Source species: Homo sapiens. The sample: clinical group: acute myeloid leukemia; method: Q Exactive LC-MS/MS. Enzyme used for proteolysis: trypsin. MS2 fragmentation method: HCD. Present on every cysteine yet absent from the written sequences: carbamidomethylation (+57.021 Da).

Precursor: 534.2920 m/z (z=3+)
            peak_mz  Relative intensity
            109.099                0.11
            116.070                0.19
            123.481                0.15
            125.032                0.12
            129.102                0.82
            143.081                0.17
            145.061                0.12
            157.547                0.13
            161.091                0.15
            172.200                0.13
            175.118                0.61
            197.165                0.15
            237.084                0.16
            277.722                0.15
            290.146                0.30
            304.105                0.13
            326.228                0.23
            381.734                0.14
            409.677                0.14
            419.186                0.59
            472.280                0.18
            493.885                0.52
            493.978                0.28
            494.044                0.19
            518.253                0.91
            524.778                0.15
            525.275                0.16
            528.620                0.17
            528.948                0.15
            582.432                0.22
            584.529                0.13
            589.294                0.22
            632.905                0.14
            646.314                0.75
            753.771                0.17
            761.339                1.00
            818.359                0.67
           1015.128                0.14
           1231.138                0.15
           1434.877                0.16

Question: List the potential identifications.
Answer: {"KKLVINSGN(deam)GAVEDR": 0.99}

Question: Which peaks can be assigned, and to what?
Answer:
761.339	y7
518.253	y4
129.102	b2 2+
646.314	y6
818.359	y8
175.118	y1
419.186	y3
290.146	y2
582.432	b5
589.294	y5
528.620	precursor-NH3 3+
145.061	internal-SG